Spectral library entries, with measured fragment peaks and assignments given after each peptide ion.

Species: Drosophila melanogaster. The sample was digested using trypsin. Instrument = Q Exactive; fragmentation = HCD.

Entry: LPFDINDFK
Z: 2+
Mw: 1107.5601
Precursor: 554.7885
MZ: [102.055, 110.072, 116.071, 120.081, 126.055, 129.102, 130.065, 130.086, 136.076, 143.082, 147.113, 157.133, 159.092, 173.128, 175.119, 183.149, 185.128, 189.087, 197.128, 199.180, 201.123, 211.144, 215.138, 217.133, 227.102, 227.175, 229.119, 229.154, 230.077, 233.165, 235.107, 245.128, 263.102, 267.115, 276.170, 294.181, 314.171, 343.162, 357.249, 360.155, 377.143, 397.255, 409.207, 423.233, 445.242, 457.167, 457.669, 458.188, 473.240, 498.245, 523.250, 587.281, 593.337, 605.256, 636.334, 682.429, 702.308, 734.334, 751.361, 815.391, 852.534, 853.524, 898.430, 995.485]
height: [121, 208, 108, 978, 60, 585, 56, 273, 434, 115, 495, 74, 78, 57, 132, 497, 98, 66, 58, 135, 207, 420, 54, 739, 67, 145, 143, 471, 80, 87, 71, 231, 100, 55, 115, 983, 106, 144, 80, 496, 73, 71, 175, 63, 80, 63, 105, 190, 168, 667, 333, 61, 62, 150, 402, 111, 317, 60, 754, 62, 172, 78, 999, 276]
annotation: [null, null, null, "imm(F)", null, "y1-H2O", null, "y1-NH3", null, null, "y1", null, null, null, null, "a2", null, null, null, null, "internal-DI-CO", "b2", null, "internal-PF-CO", null, null, "internal-DI", null, "internal-ND", null, "internal-FD-CO", "internal-PF", "internal-FD", null, "y2-H2O", "y2", null, "internal-DIN", null, "internal-PFD", "internal-NDF", null, "y3", null, "a4", null, null, "internal-DIND", "b4", "y8^2", "y4", "internal-PFDIN", null, null, "y5", null, "internal-PFDIND", "y6-NH3", "y6", "b7", null, null, "y7", "y8"]
Confidence: secure